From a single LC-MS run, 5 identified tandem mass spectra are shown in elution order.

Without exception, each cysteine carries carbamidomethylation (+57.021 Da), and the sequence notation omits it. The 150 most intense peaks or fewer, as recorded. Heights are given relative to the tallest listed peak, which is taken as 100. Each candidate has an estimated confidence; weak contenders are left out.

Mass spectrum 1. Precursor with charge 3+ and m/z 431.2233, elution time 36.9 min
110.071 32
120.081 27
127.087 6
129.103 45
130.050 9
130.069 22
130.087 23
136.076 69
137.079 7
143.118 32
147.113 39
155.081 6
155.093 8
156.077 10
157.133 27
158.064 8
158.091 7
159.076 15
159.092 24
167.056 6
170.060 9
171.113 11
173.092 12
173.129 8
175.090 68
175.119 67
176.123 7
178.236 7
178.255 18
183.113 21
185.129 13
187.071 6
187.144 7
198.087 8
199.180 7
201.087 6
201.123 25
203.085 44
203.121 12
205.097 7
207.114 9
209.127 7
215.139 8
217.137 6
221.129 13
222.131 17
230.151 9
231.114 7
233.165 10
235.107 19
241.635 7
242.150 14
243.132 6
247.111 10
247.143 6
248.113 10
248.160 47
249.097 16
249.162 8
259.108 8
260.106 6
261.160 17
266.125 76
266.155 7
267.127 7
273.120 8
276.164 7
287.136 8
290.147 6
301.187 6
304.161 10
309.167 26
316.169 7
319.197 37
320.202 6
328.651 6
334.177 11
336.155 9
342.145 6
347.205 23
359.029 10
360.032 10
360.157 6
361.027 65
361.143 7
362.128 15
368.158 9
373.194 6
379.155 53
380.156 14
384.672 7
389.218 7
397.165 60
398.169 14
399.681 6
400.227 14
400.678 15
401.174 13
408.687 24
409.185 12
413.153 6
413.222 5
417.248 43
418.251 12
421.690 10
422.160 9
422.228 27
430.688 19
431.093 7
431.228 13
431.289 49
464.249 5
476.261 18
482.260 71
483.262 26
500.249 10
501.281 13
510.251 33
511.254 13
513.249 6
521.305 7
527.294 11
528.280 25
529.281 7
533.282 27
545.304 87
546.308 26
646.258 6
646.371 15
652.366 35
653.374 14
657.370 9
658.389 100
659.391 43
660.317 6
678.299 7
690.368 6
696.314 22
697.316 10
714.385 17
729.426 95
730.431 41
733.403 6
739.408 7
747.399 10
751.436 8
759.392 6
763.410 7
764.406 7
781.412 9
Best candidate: HQMLEGIYATK as its M+1 isotope
Reliability: 0.99
Next best: none
Modified residues: none
Chemical formula: C57H91N15O17S
Ions assigned:
b2 266.13
y4 482.26
imm. Y 136.08
b3 397.17
b3-H2O 379.16
y2 248.16
y1-H2O 129.10
y1 147.11
y3 319.20
y6 652.37
b4 510.25
imm. H 110.07
y4 M+1 483.26
y1-NH3 130.09
b6 696.31
b2-NH3 249.10
y6 M+1 653.37
b3 M+1 398.17
b3-H2O M+1 380.16
b4 M+1 511.25
int GIY 334.18
b6 M+1 697.32
y7 781.41
int YAT 336.16
y2-H2O 230.15
y2 M+1 249.16
b2 M+1 267.13
imm. Y M+1 137.08
y4 2+ 241.64
b6-H2O 678.30
y3 M+1 320.20
y3-H2O 301.19
b9-H2O 2+ 513.25
y4-H2O 464.25

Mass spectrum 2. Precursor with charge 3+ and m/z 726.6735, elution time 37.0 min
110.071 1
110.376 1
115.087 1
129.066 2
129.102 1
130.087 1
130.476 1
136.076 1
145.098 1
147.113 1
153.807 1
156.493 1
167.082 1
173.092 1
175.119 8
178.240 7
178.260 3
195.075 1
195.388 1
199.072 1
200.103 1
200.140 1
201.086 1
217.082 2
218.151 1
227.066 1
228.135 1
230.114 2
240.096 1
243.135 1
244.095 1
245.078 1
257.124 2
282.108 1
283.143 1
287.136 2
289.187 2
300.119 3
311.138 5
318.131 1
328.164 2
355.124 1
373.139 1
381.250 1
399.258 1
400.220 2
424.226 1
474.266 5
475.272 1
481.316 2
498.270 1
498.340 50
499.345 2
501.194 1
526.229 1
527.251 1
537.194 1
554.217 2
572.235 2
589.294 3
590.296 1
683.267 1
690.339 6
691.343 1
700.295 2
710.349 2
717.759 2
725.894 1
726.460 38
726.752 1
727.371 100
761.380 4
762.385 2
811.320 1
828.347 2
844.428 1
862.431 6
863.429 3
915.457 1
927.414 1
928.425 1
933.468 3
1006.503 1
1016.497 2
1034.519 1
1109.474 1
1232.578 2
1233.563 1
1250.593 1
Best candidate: GAEDQAQQVSETATATDGQAAK as its M+1 isotope
Reliability: 0.99
Next best: none
Modified residues: none
Chemical formula: C86H141N27O39
Ions assigned:
y9 862.43
y7 690.34
y5 474.27
y8 761.38
y6 589.29
y9 M+1 863.43
y10 933.47
int SET-H2O 300.12
y4-NH3 400.22
y13-H2O 1232.58
b2 129.07
b6 572.24
int GQA 257.12
int QAQ 328.16
b6-H2O 554.22
a3 230.11
y3 289.19
y11-H2O 1016.50
b7 700.30
y8 M+1 762.39
b8 828.35
y7 M+1 691.34
y10-H2O 915.46
b4-H2O 355.12
b7-NH3 683.27
b4 373.14
b8-NH3 811.32
y13 1250.59
y1-H2O 129.10
y1 147.11
b3-H2O 240.10
y3 2+ 145.10
y5 M+1 475.27
y9-H2O 844.43
y11 1034.52
y2 218.15
int SET 318.13
b9 M+1 928.43
b5 501.19
b9 927.41
y2-H2O 200.14
y6 M+1 590.30
y13-NH3 1233.56
y1-NH3 130.09

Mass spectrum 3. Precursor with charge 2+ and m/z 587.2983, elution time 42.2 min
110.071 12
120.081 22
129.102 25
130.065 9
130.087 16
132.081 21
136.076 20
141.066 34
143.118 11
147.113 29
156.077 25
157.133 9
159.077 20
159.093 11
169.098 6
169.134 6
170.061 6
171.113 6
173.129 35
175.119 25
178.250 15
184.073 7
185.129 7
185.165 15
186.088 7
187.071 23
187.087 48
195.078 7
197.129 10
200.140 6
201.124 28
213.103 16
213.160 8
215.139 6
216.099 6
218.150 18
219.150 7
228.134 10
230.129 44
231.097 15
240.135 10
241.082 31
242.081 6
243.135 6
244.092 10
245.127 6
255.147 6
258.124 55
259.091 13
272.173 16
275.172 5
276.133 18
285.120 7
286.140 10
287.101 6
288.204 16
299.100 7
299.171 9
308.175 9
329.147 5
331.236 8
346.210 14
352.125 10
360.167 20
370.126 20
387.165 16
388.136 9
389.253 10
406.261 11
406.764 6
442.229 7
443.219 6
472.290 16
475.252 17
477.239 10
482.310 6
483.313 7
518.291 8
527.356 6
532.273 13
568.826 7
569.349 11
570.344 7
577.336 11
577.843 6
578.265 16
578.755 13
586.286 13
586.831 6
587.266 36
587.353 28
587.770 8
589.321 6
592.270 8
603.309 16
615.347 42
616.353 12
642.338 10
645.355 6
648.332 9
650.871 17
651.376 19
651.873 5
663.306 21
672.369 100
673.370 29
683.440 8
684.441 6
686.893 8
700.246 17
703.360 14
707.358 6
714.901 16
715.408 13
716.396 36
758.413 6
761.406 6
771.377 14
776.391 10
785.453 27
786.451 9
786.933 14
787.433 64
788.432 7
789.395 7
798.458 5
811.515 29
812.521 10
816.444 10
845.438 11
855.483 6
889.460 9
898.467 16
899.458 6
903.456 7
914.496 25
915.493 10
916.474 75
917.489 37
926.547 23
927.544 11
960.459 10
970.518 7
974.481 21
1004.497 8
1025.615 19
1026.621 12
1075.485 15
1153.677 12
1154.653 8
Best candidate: AWEALQEAQK
Reliability: 0.98
Next best: none
Modified residues: none
Chemical formula: C52H80N14O17
Ions assigned:
y8 916.47
y7 787.43
b2 258.12
a2 230.13
y6 716.40
y1 147.11
y1-H2O 129.10
y4 475.25
y1-NH3 130.09
y8-H2O 898.47
b3 387.17
y5 603.31
y3 346.21
imm. W 159.09
int EALQ 442.23
y7 M+1 788.43
int QEA 329.15
y2 275.17

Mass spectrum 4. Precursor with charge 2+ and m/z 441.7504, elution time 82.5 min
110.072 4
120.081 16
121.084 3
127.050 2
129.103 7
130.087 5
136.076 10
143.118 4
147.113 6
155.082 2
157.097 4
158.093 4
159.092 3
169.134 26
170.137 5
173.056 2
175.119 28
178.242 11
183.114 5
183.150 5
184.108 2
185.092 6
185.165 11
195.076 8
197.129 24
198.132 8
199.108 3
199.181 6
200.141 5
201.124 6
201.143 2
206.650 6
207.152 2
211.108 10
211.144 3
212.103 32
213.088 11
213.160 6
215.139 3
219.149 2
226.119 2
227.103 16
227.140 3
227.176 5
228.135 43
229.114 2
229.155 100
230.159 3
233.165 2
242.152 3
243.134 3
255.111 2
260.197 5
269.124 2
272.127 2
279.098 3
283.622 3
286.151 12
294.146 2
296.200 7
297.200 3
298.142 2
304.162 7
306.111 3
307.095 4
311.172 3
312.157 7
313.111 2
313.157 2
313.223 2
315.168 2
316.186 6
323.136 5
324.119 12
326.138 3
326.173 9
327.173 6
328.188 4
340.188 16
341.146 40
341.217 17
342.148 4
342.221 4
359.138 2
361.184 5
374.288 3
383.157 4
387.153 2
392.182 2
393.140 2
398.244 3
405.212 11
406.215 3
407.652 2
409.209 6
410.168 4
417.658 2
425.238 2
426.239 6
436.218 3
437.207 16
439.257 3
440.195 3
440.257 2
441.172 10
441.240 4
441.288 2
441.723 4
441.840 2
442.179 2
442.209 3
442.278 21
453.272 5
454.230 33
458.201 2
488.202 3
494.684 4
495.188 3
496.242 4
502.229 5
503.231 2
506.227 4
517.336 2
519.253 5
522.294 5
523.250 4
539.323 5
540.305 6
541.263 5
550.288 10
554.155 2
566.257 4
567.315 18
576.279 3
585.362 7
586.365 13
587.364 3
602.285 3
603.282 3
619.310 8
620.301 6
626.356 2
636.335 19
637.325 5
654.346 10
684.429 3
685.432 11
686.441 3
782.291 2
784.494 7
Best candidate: NPEILSPL
Reliability: 0.98
Next best: none
Modified residues: none
Chemical formula: C40H67N9O13
Ions assigned:
y2 229.16
b3 341.15
b4 454.23
b2 212.10
b6-H2O 636.34
b5 567.32
b4-NH3 437.21
int PEI 340.19
b3-NH3 324.12
b6 654.35
b5-NH3 550.29
b2-NH3 195.08
y3 316.19
int PEILS 540.31
int PEIL 453.27
b3-H2O 323.14
b6-NH3 637.33
b3 M+1 342.15
b4-H2O 436.22
y2 M+1 230.16
y2-H2O 211.14
a2 184.11
a6 626.36

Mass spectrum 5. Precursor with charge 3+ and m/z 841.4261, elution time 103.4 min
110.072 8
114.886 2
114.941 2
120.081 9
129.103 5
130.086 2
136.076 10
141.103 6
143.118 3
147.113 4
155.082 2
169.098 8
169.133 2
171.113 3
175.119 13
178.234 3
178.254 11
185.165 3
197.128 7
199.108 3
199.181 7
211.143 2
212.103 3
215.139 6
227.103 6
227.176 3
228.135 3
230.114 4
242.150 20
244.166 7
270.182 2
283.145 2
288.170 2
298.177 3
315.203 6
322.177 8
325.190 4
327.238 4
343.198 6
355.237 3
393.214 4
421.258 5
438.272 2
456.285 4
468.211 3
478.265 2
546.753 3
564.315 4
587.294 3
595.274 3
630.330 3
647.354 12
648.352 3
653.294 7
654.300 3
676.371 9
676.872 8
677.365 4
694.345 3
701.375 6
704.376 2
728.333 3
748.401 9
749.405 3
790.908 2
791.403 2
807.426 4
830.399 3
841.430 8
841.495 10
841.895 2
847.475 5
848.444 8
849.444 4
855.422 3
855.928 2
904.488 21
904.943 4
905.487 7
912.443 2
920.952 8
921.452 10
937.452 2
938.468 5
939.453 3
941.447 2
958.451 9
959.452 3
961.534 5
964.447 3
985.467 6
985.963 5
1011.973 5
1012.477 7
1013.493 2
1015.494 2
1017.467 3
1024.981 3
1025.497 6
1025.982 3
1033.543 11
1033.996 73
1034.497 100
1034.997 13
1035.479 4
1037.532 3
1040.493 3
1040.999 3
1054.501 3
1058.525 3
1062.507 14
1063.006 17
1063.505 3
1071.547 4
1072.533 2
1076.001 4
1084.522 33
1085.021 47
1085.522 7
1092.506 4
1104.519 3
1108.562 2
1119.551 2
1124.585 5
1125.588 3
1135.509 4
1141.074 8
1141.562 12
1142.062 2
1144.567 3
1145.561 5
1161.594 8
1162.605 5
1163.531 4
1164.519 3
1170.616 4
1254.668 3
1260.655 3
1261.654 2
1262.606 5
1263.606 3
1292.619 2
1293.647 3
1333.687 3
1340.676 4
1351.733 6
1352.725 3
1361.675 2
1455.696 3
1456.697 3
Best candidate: AGLITPEMEQVAVQEGVTPEFVR plus a sodium ion in place of a proton (+21.982 Da), site not determined
Reliability: 0.90
Next best: none
Ions assigned:
y18 2+ M+1 1034.50
y18 2+ 1034.00
y19 2+ M+1 1085.02
y19 2+ 1084.52
y8 904.49
b3 242.15
y18 2+ M+2 1035.00
y1 175.12
y5 647.35
y9 1033.54
y16 2+ M+1 921.45
imm. F 120.08
y6 748.40
prec 3+ 841.43
y20 2+ 1141.07
y10 1161.59
y16 2+ 920.95
int LI-CO 199.18
y8 M+1 905.49
int IT-H2O 197.13
y19 2+ M+2 1085.52
int IT 215.14
y18-NH3 2+ 1025.50
int PE 227.10
y17 2+ 985.47
y3 421.26
y7 847.48
y17 2+ M+1 985.96
b12 1262.61
y10 M+1 1162.61
a4 327.24
b5 456.29
y19-NH3 2+ 1076.00
b10 1092.51
y11 1260.66
y10-NH3 1144.57
int VTP 298.18
int QV 228.14
int TP 199.11
y15 2+ 855.42
int GL-CO 143.12
a13 1333.69
int LI 227.18
y5 M+1 648.35
y18-H2O 2+ 1024.98
b12 M+1 1263.61
y5-NH3 630.33
b4 355.24
y6 M+1 749.41
b9 964.45
int GL 171.11
b5-H2O 438.27
b13 1361.68
y16-NH3 2+ 912.44
int VAV 270.18
y11 M+1 1261.65
y15 2+ M+1 855.93

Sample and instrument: Organism(s): Moorella thermoacetica ATCC 39073. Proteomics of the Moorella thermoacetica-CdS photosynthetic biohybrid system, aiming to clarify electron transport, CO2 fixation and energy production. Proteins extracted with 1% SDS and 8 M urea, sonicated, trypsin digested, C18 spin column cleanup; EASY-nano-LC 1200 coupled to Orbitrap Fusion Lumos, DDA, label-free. Sample conditions: strain: ATCC 39073. The proteins underwent trypsin digestion. Instrument used: Orbitrap Fusion Lumos. Fragmentation used: HCD.